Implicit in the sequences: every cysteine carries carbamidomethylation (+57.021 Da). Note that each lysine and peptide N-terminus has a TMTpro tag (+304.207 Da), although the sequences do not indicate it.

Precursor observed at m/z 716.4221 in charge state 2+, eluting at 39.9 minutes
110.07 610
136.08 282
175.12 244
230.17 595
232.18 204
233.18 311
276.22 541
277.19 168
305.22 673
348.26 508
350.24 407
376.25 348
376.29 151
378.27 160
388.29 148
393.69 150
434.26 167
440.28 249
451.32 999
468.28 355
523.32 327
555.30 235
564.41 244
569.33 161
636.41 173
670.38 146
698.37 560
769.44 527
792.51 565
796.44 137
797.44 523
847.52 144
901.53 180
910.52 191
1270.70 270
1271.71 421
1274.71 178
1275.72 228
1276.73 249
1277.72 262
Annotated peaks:
ion	m/z
y1	451.32
y4	796.44
b1	376.25
b2	523.32
b3	636.41
a1	348.26
cleaved tag	305.22
Putative peptide: AFITEDK [0.90]
PTMs: only the fixed ones
Precursor error: +2.1 ppm
Cleavages seen: 4 of 6
Source protein: E3 ubiquitin-protein ligase RNF213 (RNF213, Q63HN8)
Measured neutral mass: 1430.830 Da
Residues whose order the peaks leave open: T4-D6

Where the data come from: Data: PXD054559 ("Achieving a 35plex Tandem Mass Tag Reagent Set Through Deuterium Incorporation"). In terms of species, the sample is from Homo sapiens. The sample: material: cells. Digest: trypsin. Fragmentation was carried out by HCD.